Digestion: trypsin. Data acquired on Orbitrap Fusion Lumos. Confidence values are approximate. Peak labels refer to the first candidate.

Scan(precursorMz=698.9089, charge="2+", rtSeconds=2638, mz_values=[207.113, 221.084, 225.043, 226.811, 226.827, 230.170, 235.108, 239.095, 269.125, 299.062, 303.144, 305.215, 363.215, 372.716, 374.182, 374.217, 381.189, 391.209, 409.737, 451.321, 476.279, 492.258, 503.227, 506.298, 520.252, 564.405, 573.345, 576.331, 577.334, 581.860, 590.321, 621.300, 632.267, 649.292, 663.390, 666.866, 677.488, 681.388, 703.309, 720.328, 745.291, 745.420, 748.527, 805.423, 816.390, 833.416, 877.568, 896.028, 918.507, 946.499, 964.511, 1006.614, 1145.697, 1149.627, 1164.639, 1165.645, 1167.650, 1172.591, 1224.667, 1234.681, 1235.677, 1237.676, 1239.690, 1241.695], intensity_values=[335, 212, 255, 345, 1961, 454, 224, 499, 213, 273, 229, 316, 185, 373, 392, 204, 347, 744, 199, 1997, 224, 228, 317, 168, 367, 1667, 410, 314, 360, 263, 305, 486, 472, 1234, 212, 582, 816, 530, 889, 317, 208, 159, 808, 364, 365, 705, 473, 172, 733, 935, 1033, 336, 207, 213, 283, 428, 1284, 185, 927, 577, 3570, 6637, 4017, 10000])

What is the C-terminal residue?
Residue: lysine (K).

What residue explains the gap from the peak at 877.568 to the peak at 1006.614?
The gap amounts to 129.046; the matching residue is glutamate (E) at residue mass 129.043.

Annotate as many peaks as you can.
451.321: y1 +K[TMTpro], 564.405: y2 +I, 677.488: y3 +I, 748.527: y4 +A, 877.568: y5 +E, 1006.614: y6 +E, 581.860: y7++ +R, 663.390: y8++ +Y, 235.108: b2 +AY, 391.209: b3 +R, 520.252: b4 +E, 649.292: b5 +E, 720.328: b6 +A, 833.416: b7 +I, 946.499: b8 +I, 573.345: y7-NH3++, 374.182: b3-NH3, 503.227: b4-NH3, 632.267: b5-NH3, 703.309: b6-NH3, 816.390: b7-NH3, 207.113: a2, 363.215: a3, 492.258: a4, 621.300: a5, 805.423: a7, 918.507: a8, 305.215: cleaved tag

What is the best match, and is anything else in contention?
AYREEAIIK[TMTpro], near certain

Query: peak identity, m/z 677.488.
m/z 677.488 is labelled y3, which refers to the last 3 residues (IIK), charge 1+.

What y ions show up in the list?
y1, y2, y3, y4, y5, y6, y7 and y8.

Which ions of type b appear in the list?
b2, b3, b4, b5, b6, b7 and b8.